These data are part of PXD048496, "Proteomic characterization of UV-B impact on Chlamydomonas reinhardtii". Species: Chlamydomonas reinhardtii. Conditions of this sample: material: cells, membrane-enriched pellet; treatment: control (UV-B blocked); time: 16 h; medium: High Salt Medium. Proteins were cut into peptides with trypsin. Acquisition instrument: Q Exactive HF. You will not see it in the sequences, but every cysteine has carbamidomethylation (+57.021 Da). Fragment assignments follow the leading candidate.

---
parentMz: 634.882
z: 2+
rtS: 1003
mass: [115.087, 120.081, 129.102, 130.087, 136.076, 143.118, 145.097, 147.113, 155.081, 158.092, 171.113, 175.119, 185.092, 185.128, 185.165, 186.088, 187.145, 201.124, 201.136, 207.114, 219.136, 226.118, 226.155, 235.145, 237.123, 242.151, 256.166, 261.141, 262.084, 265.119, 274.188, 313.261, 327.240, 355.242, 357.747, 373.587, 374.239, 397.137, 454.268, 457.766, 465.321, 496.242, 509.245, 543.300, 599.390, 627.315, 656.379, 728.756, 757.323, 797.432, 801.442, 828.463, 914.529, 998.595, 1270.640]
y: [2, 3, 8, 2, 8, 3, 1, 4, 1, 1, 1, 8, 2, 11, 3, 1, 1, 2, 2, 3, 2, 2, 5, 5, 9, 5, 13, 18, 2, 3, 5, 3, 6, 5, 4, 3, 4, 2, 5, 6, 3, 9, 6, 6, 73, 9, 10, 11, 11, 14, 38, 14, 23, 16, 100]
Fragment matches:
| m/z | ion |
|---|---|
| 147.113 | y1 |
| 374.239 | y3 |
| 599.390 | y5 |
| 801.442 | y7 |
| 914.529 | y8 |
| 457.766 | y8++ |
| 185.128 | b2 |
| 256.166 | b3 |
| 129.102 | y1-H2O |
| 130.087 | y1-NH3 |
| 242.151 | int. AAV |
| 454.268 | int. DPKL |
Shortlist:
1. LAAVISDPKLNK: 99%
Cleavages seen: 7 of 11 | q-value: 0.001 | From protein: Protochlorophyllide reductase, chloroplastic (PORA, Q39617) | Protein's organism: Chlamydomonas reinhardtii | Observed mass: 1267.749 Da